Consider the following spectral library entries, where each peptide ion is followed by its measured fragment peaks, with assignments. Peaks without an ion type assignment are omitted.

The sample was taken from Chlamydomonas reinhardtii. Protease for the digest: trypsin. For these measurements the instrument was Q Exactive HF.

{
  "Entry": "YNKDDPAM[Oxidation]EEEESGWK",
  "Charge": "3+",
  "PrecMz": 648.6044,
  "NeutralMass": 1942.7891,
  "msms": [[129.102,14,"y1-H2O"],[130.086,7,"y1-NH3"],[136.076,35,"Imm-Y"],[147.113,13,"y1"],[159.091,10,"Imm-W"],[278.118,7,"b2"],[333.192,9,"y2"],[359.156,9,"int. KDD"],[390.217,12,"y3"],[477.249,33,"y4"],[606.289,21,"y5"],[636.264,27,"b5"],[735.324,38,"y6"],[864.359,54,"y7"],[993.424,100,"y8"]]
}
Confidence: near certain, 99%

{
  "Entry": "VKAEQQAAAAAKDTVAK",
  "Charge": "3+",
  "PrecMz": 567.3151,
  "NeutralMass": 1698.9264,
  "msms": [[101.071,4,"Imm-Q"],[129.102,55,"y1-H2O"],[130.087,5,"y1-NH3"],[147.113,8,"y1"],[200.140,5,"y2-H2O"],[201.087,7,"int. AE"],[218.150,12,"y2"],[228.170,7,"b2"],[257.124,9,"int. QQ"],[315.166,4,"int. AKD"],[378.204,4,"b7++"],[418.265,13,"y4"],[508.798,5,"y11++"],[515.286,13,"y5-H2O"],[533.289,29,"y5"],[628.341,10,"y13-NH3++"],[661.380,52,"y6"],[684.370,16,"b6"],[728.389,19,"y15-NH3++"],[732.432,68,"y7"],[736.886,29,"y15++"],[803.466,90,"y8"],[874.502,94,"y9"],[945.530,90,"y10"],[1016.565,100,"y11"]]
}
Confidence: near certain, 99%

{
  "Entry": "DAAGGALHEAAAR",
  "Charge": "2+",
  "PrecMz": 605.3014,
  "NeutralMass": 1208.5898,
  "msms": [[102.056,1,"Imm-E"],[110.072,4,"Imm-H"],[159.077,8,"a2"],[175.119,8,"y1"],[187.071,12,"b2"],[200.103,2,"int. AAG"],[327.670,12,"y6++"],[388.231,9,"y4"],[425.173,5,"b6-H2O"],[512.272,11,"y11++"],[517.274,22,"y5"],[654.329,63,"y6"],[767.414,13,"y7"],[895.483,14,"y9"],[952.495,100,"y10"]]
}
Confidence: near certain, 99%

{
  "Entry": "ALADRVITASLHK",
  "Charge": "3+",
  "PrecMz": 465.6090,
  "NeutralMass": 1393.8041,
  "msms": [[110.072,14,"Imm-H"],[129.103,7,"y1-H2O"],[147.113,5,"y1"],[157.134,24,"a2"],[185.129,10,"b2"],[255.146,11,"b5-H2O++"],[266.162,11,"y2-H2O"],[284.172,13,"y2"],[343.172,5,"int. ADR"],[484.290,6,"y4"],[512.816,6,"y9++"],[527.302,16,"b5"],[555.328,21,"y5"],[596.842,26,"y11-H2O++"],[605.849,100,"y11++"],[626.367,21,"b6"],[638.365,6,"y6-H2O"],[656.377,29,"y6"],[662.387,7,"y12++"]]
}
Confidence: near certain, 99%